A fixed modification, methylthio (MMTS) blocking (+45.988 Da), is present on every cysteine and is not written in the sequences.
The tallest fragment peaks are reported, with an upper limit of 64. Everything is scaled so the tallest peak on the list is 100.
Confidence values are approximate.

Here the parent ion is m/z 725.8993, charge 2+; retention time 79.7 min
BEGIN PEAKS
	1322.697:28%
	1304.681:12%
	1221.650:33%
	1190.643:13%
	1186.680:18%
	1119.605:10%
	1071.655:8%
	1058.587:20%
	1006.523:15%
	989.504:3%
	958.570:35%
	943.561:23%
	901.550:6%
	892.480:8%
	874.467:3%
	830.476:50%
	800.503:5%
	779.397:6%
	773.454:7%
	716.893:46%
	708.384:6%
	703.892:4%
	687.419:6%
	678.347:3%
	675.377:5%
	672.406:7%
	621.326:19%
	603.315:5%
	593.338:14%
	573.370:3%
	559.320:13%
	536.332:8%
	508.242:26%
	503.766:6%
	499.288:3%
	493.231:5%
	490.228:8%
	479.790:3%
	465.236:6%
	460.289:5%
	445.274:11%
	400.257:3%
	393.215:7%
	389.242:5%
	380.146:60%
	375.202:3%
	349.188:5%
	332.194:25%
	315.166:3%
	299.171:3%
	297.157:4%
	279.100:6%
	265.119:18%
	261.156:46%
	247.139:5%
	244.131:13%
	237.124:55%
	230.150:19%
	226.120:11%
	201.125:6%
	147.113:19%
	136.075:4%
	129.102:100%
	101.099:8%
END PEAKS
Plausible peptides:
  KTYDIGTLNLANK [very strong]
Modified residues: none | Chemical formula: C64H107N17O21 | Matched intensity: 81% | Cleavages seen: 12 of 12 | Species: Heligmosomoides polygyrus | Observed mass: 1449.784 Da
Ions assigned:
BEGIN PEAKS
	1322.697:28% "y12"
	1304.681:12% "b12"
	1221.650:33% "y11"
	1190.643:13% "b11"
	1186.680:18% "?"
	1119.605:10% "b10"
	1071.655:8% "?"
	1058.587:20% "y10"
	1006.523:15% "b9"
	989.504:3% "b9-NH3"
	958.570:35% "?"
	943.561:23% "y9"
	901.550:6% "?"
	892.480:8% "b8"
	874.467:3% "b8-H2O"
	830.476:50% "y8"
	800.503:5% "?"
	779.397:6% "b7"
	773.454:7% "y7"
	716.893:46% "parent-H2O^2"
	708.384:6% "?"
	703.892:4% "?"
	687.419:6% "?"
	678.347:3% "b6"
	675.377:5% "?"
	672.406:7% "y6"
	621.326:19% "b5"
	603.315:5% "b5-H2O"
	593.338:14% "?"
	573.370:3% "?"
	559.320:13% "y5"
	536.332:8% "?"
	508.242:26% "b4"
	503.766:6% "b9^2"
	499.288:3% "?"
	493.231:5% "internal TYDI"
	490.228:8% "b4-H2O"
	479.790:3% "?"
	465.236:6% "?"
	460.289:5% "?"
	445.274:11% "y4"
	400.257:3% "?"
	393.215:7% "b3"
	389.242:5% "?"
	380.146:60% "internal TYD"
	375.202:3% "b3-H2O"
	349.188:5% "?"
	332.194:25% "y3"
	315.166:3% "y3-NH3"
	299.171:3% "internal NLA"
	297.157:4% "?"
	279.100:6% "internal YD"
	265.119:18% "internal TY"
	261.156:46% "y2"
	247.139:5% "?"
	244.131:13% "y2-NH3"
	237.124:55% "internal TY-CO"
	230.150:19% "b2"
	226.120:11% "?"
	201.125:6% "?"
	147.113:19% "y1"
	136.075:4% "imm Y"
	129.102:100% "y1-H2O"
	101.099:8% "?"
END PEAKS

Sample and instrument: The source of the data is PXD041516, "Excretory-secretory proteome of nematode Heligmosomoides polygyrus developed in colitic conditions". The sample derives from Heligmosomoides polygyrus bakeri. Sample details: material: excretory-secretory products; time: L4 stage (6 days post infection). The peptides result from digestion with trypsin. The measurements were made on LTQ Orbitrap Elite.